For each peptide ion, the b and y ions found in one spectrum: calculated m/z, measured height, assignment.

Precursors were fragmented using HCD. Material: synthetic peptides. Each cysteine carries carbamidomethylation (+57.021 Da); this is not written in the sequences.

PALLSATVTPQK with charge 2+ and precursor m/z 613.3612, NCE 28
147.113  0.106 [y1]
169.097  0.766 [b2]
275.171  0.027 [y2]
282.181  0.953 [b3]
372.224  0.513 [y3]
395.265  0.362 [b4]
473.272  0.278 [y4]
482.297  0.107 [b5]
529.316  0.028 [y10 2+]
553.334  0.063 [b6]
572.340  0.134 [y5]
654.382  0.071 [b7]
673.388  0.233 [y6]
744.425  0.301 [y7]
831.457  1.000 [y8]
854.498  0.067 [b9]
944.541  0.470 [y9]
1057.625  0.368 [y10]
1128.662  0.129 [y11]

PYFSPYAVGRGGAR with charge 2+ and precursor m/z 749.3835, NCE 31
175.119  0.557 [y1]
261.123  1.000 [b2]
360.199  0.172 [y4]
408.192  0.367 [b3]
495.224  0.251 [b4]
502.275  0.314 [y10 2+]
545.791  0.335 [y11 2+]
573.322  0.072 [y6]
592.277  0.075 [b5]
619.325  0.355 [y12 2+]
700.857  0.272 [y13 2+]
743.427  0.065 [y8]
925.445  0.094 [b8]
1003.543  0.387 [y10]
1090.575  0.172 [y11]
1138.568  0.103 [b10]
1237.644  0.100 [y12]
1323.648  0.156 [b13]

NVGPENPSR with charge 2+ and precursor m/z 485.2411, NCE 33
175.119  0.032 [y1]
214.119  0.226 [b2]
262.151  0.007 [y2]
271.140  0.031 [b3]
350.175  0.137 [y6 2+]
359.204  0.134 [y3]
378.685  0.068 [y7 2+]
428.220  0.010 [y8 2+]
473.247  0.157 [y4]
497.235  0.002 [b5]
602.289  0.065 [y5]
699.342  0.232 [y6]
756.363  1.000 [y7]
855.432  0.008 [y8]

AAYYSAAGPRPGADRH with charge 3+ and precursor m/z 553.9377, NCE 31
143.081  0.094 [b2]
156.077  0.020 [y1]
306.145  0.127 [b3]
312.178  0.047 [y2]
404.712  0.002 [y7 2+]
453.239  0.030 [y8 2+]
469.208  0.006 [b4]
481.749  0.120 [y9 2+]
517.268  0.164 [y10 2+]
552.786  0.190 [y11 2+]
556.240  0.007 [b5]
596.302  1.000 [y12 2+]
627.277  0.005 [b6]
652.316  0.022 [y6]
677.834  0.827 [y13 2+]
759.366  0.490 [y14 2+]
794.884  0.059 [y15 2+]

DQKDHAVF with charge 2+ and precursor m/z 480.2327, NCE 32
166.086  0.984 [y1]
244.093  0.313 [b2]
265.155  0.473 [y2]
312.640  0.622 [b5 2+]
348.159  1.000 [b6 2+]
397.693  0.213 [b7 2+]
422.719  0.148 [y7 2+]
473.251  0.084 [y4]
487.215  0.076 [b4]
588.278  0.100 [y5]
624.274  0.399 [b5]
695.311  0.925 [b6]
716.373  0.440 [y6]
794.379  0.232 [b7]

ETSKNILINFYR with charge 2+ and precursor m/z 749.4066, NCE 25
175.119  0.149 [y1]
231.098  0.047 [b2]
318.130  0.044 [b3]
338.182  0.113 [y2]
446.225  0.114 [b4]
485.251  0.129 [y3]
507.285  0.004 [b9 2+]
560.267  0.182 [b5]
580.819  0.005 [b10 2+]
590.846  0.271 [y9 2+]
599.294  0.540 [y4]
634.362  0.528 [y10 2+]
673.352  0.281 [b6]
684.885  0.273 [y11 2+]
712.378  0.554 [y5]
786.436  0.124 [b7]
825.462  1.000 [y6]
899.520  0.104 [b8]
938.546  0.439 [y7]
1013.563  0.023 [b9]
1052.589  0.882 [y8]
1160.631  0.020 [b10]
1180.684  0.056 [y9]
1267.716  0.086 [y10]
1323.694  0.020 [b11]

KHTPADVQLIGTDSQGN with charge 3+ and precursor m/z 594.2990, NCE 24
133.061  0.879 [y1]
190.082  0.776 [y2]
266.161  0.059 [b2]
318.141  0.102 [y3]
325.666  0.050 [b6 2+]
367.209  0.127 [b3]
375.201  0.077 [b7 2+]
405.173  0.045 [y4]
439.230  0.408 [b8 2+]
495.772  0.936 [b9 2+]
552.314  0.688 [b10 2+]
580.825  0.124 [b11 2+]
631.349  0.117 [b12 2+]
678.269  0.234 [y7]
688.862  0.310 [b13 2+]
732.378  0.241 [b14 2+]
749.394  0.076 [b7]
791.353  0.137 [y8]
796.407  1.000 [b15 2+]
824.918  0.533 [b16 2+]
877.453  0.143 [b8]
990.537  0.147 [b9]
1103.621  0.084 [b10]

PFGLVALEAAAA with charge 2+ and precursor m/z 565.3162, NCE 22
161.092  0.721 [y2]
232.129  0.120 [y3]
245.128  0.029 [b2]
303.166  0.104 [y4]
415.234  0.072 [b4]
432.209  0.156 [y5]
514.302  0.195 [b5]
545.293  0.058 [y6]
585.340  0.219 [b6]
616.330  0.044 [y7]
698.424  0.274 [b7]
827.466  0.437 [b8]
828.483  0.111 [y9]
898.503  0.722 [b9]
969.540  1.000 [b10]
1040.578  0.092 [b11]

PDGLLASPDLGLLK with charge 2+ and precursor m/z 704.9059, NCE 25
147.113  0.102 [y1]
213.087  0.181 [b2]
260.197  0.088 [y2]
270.108  0.231 [b3]
383.193  0.644 [b4]
430.302  0.054 [y4]
496.277  0.501 [b5]
543.386  0.161 [y5]
567.314  0.433 [b6]
654.346  0.194 [b7]
755.466  0.375 [y7]
842.498  0.690 [y8]
866.425  0.097 [b9]
913.535  1.000 [y9]
979.509  0.028 [b10]
1026.619  0.598 [y10]
1036.531  0.027 [b11]
1139.703  0.051 [y11]
1149.615  0.050 [b12]
1196.725  0.133 [y12]
1262.699  0.026 [b13]
1311.752  0.064 [y13]

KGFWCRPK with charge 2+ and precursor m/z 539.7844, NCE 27
147.113  0.495 [y1]
186.124  0.117 [b2]
244.166  0.340 [y2]
333.192  0.106 [b3]
373.692  0.067 [y5 2+]
447.226  0.082 [y6 2+]
475.737  1.000 [y7 2+]
519.271  0.103 [b4]
560.297  0.170 [y4]
746.377  0.225 [y5]
835.403  0.274 [b6]
893.445  0.196 [y6]
932.456  0.081 [b7]
950.466  0.687 [y7]

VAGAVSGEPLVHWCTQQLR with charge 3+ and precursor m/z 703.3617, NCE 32
171.113  0.407 [b2]
175.119  0.162 [y1]
228.134  0.736 [b3]
288.203  0.042 [y2]
299.171  0.590 [b4]
398.240  0.034 [b5]
416.262  0.064 [y3]
564.772  0.308 [y8 2+]
614.306  0.147 [y9 2+]
645.368  0.080 [y5]
670.848  0.050 [y10 2+]
719.375  1.000 [y11 2+]
805.398  0.326 [y6]
812.407  0.345 [y13 2+]
846.912  0.059 [b16 2+]
855.923  0.957 [y14 2+]
905.457  0.350 [y15 2+]
969.486  0.332 [y17 2+]
991.478  0.526 [y7]
1005.005  0.071 [y18 2+]
1128.537  0.642 [y8]
1227.605  0.143 [y9]
1437.742  0.190 [y11]